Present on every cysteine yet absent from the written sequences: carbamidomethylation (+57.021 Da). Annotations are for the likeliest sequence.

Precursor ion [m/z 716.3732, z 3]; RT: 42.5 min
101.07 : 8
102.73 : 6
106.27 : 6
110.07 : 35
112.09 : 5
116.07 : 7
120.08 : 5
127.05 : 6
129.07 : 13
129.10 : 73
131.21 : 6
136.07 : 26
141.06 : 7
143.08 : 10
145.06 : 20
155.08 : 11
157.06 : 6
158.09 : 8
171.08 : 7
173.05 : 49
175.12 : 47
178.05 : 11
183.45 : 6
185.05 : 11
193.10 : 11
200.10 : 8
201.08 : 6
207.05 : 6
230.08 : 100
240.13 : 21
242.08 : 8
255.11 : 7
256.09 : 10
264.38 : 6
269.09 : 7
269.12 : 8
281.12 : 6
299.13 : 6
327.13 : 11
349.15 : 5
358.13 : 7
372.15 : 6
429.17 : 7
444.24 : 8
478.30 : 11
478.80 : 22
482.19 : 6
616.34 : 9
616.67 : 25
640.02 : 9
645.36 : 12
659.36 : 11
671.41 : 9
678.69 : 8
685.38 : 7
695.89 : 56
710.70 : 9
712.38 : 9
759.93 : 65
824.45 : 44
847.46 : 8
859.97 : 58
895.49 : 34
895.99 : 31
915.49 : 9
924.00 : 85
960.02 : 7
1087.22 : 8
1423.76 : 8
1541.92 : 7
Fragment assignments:
| m/z | ion |
|---|---|
| 230.08 | b3 |
| 924.00 | y17^2 |
| 759.93 | y13^2 |
| 859.97 | y15^2 |
| 695.89 | y12^2 |
| 173.05 | b2 |
| 175.12 | y1 |
| 824.45 | y14^2 |
| 895.49 | y16^2 |
| 136.07 | immonium Y |
| 145.06 | a2 |
| 129.07 | GA internal |
| 645.36 | y11^2 |
| 143.08 | AA internal |
| 915.49 | y17-NH3^2 |
| 671.41 | y6 |
| 710.70 | precursor-NH3^3 |
| 640.02 | y18^3 |
| 200.10 | AGA internal |
| 101.07 | GA-CO internal |
| 158.09 | y1-NH3 |
| 358.13 | b5 |
| 429.17 | b6 |
| 201.08 | AE internal |
| 482.19 | b7-H2O |
| 112.09 | immonium R-NH3 |
Top candidate: DGGAGAAEKTAYVERVVAINR (0.99)
Mods: none
Elemental formula: C91H151N29O31
Calculated monoisotopic mass: 2146.1131 Da
Precursor error: -7.1 ppm
Explained intensity: 59%
Cleavages seen: 11 of 20
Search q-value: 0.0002
Organism: Streptomyces coelicolor
Observed mass: 2146.098 Da

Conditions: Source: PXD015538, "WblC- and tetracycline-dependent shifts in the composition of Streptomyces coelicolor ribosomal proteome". The analysed material came from Streptomyces coelicolor A3(2). Cleaved with trypsin. Acquisition: HCD on Q Exactive.